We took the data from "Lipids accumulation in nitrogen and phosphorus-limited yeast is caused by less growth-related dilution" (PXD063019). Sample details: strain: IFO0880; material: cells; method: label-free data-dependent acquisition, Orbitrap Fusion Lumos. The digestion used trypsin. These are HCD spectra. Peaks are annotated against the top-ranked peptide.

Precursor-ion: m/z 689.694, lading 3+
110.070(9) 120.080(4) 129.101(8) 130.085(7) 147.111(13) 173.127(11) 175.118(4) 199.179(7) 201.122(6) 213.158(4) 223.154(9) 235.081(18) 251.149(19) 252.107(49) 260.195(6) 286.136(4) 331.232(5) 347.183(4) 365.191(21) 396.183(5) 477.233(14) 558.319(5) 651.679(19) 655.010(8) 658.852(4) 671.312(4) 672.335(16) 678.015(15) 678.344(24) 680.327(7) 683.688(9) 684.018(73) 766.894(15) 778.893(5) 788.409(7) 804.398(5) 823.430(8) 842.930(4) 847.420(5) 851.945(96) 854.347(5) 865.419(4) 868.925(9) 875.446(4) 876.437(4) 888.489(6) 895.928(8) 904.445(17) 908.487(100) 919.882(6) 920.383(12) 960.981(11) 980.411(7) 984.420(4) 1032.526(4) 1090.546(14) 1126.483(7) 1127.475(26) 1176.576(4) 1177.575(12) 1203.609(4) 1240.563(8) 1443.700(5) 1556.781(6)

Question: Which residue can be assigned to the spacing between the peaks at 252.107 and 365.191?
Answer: The distance between the peaks is 113.084, which fits the residue mass of leucine or isoleucine (L/I), 113.084.

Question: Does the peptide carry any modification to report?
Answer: Modifications to report: none.

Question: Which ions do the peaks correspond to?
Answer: 147.111 = y1+, 260.195 = y2+, 331.232 = y3+, 1090.546 = y9+, 1203.609 = y10+, 658.852 = y11++, 766.894 = y13++, 823.430 = y14++, 851.945 = y15++, 908.487 = y16++, 651.679 = y17+++, 252.107 = b2+, 365.191 = b3+, 804.398 = b14++, 868.925 = b15++, 904.445 = b16++, 960.981 = b17++, 129.101 = y1-H2O+, 130.085 = y1-NH3+, 842.930 = y15-H2O++, 235.081 = b2-NH3+, 347.183 = b3-H2O+, 847.420 = b8-NH3+, 895.928 = b16-NH3++, 683.688 = prec-H2O+++, 684.018 = prec-NH3+++, 173.127 = internal-LS-CO, 201.122 = internal-LS, 223.154 = internal-HL-CO, 251.149 = internal-HL, 110.070 = immonium H

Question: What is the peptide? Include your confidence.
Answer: NHLGLSELITERDEEALK (prob. 0.99)